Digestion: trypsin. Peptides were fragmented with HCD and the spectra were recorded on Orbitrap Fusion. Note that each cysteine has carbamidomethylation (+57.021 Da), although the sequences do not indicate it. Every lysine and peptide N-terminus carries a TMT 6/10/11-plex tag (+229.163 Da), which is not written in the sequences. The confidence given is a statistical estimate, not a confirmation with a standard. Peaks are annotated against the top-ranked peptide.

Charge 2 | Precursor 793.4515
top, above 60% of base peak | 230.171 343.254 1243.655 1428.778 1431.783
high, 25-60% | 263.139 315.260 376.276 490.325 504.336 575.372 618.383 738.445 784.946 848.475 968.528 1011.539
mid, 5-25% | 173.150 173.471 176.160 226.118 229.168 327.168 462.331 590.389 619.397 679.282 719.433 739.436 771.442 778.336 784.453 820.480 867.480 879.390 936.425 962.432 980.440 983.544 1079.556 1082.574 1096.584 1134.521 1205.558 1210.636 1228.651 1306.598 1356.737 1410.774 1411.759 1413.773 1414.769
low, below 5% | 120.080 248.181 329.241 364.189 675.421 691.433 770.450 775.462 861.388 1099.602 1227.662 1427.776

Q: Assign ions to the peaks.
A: {"y1 +K": 376.276, "y2 +Q": 504.336, "y3 +A": 575.372, "y5 +EY": 867.480, "y6 +T": 968.528, "y7 +Q": 1096.584, "y8 +F": 1243.655, "b1 +I": 343.254, "b2 +F": 490.325, "b3 +Q": 618.383, "b4 +T": 719.433, "b5 +E": 848.475, "b6 +Y": 1011.539, "b7 +A": 1082.574, "b8 +Q": 1210.636, "y7-NH3": 1079.556, "a1": 315.260, "a2": 462.331, "a3": 590.389, "a4": 691.433, "a5": 820.480, "a6": 983.544, "p-H2O^2": 784.453, "p-NH3^2": 784.946, "F immonium": 120.080, "whole tag": 230.171}

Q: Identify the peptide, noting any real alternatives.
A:
#1 IFQTEYAQK: confident

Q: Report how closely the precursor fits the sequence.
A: With a calculated m/z of 793.4531, the error comes to -2.1 ppm.

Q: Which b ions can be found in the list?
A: b1, b2, b3, b4, b5, b6, b7 and b8.

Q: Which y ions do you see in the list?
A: y1, y2, y3, y5, y6, y7 and y8.

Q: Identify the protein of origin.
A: Proteasome subunit alpha type-3 (CHLRE_14g619550v5, A8HP17), residues 21 to 29.